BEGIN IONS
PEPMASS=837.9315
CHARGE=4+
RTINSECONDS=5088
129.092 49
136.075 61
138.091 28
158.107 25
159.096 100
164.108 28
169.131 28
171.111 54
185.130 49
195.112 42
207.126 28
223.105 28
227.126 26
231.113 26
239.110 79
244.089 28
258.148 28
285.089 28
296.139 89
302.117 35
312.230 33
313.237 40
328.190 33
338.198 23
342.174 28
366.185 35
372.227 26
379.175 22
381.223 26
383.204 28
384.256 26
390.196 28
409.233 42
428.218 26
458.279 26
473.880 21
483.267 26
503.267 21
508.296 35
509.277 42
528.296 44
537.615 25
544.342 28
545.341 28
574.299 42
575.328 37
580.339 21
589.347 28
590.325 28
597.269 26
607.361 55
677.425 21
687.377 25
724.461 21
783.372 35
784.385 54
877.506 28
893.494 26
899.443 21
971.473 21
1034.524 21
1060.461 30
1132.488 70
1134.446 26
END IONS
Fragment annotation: 390.196 (y3 +NEK) | 239.110 (b2 +TH) | 296.139 (b3 +G) | 508.296 (b5 +IV) | 607.361 (b6 +V) | 258.148 (y2-H2O) | 328.190 (y6-H2O++) | 589.347 (b6-H2O) | 136.075 (imm Y) | 159.096 (imm W)
Ranked matches:
1. THGIVVPVWDLDPERPSTDYADVLVALNEK | 60%
Precursor neutral mass: 3347.697 Da

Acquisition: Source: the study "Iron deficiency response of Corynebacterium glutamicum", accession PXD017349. This one is from Corynebacterium glutamicum ATCC 13032. Experimental condition: strain: ATCC 13032; genotype: wild type; material: cells; medium: glucose minimal medium; time: late exponential phase; treatment: regular iron; dose: 36 µM iron. The proteins had been digested by trypsin. Analysis was carried out on TripleTOF 6600.